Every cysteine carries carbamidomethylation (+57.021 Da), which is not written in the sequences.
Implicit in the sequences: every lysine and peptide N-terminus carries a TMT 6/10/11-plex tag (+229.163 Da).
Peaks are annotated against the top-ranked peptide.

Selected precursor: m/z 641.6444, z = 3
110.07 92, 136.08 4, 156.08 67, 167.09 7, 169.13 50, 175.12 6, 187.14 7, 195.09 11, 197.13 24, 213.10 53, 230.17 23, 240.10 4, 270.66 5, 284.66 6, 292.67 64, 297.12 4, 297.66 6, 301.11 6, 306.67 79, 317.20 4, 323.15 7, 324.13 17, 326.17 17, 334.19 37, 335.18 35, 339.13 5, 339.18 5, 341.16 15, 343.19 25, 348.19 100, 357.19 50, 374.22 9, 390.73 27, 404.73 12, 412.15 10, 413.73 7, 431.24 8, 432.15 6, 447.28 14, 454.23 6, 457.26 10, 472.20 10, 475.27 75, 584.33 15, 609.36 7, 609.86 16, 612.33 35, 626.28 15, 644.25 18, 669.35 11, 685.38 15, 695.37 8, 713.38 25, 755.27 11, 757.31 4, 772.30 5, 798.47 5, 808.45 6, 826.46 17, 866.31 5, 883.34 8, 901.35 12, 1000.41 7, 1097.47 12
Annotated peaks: 110.07 is Imm-H, 156.08 is y1, 169.13 is internal PV-CO, 195.09 is y2-H2O, 197.13 is internal PV, 213.10 is y2, 230.17 is tag ion, 297.66 is b4-H2O++, 301.11 is internal QGD, 306.67 is b4++, 317.20 is b1, 323.15 is y3-H2O, 324.13 is y3-NH3, 326.17 is internal PVE, 341.16 is y3, 348.19 is b5-H2O++, 357.19 is b5++, 374.22 is b2, 404.73 is b6-H2O++, 413.73 is b6++, 432.15 is internal QGDM, 447.28 is a3, 454.23 is internal PVEQ, 457.26 is b3-H2O, 472.20 is y4, 475.27 is b3, 584.33 is a4, 612.33 is b4, 626.28 is internal PVEQGD, 644.25 is y6, 685.38 is a5, 695.37 is b5-H2O, 713.38 is b5, 755.27 is y7-NH3, 772.30 is y7, 798.47 is a6, 808.45 is b6-H2O, 826.46 is b6, 883.34 is y8-H2O, 901.35 is y8, 1000.41 is y9, 1097.47 is y10
Match: SGTHTLPVEQGDMQGH
Probability: 99%
Modifications: only the fixed ones
Chemical formula: C77[13C]4H128N23[15N]O28S
Mass error: -2.2 ppm
Matched intensity: 77%
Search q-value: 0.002
Peptide ends: one end was not made by the enzyme
Residues whose order the peaks leave open: G11-D12

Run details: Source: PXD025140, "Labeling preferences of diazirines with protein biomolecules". This sample is of Homo sapiens origin. The peptides result from digestion with trypsin. Instrument: Orbitrap Fusion (fragmentation by HCD).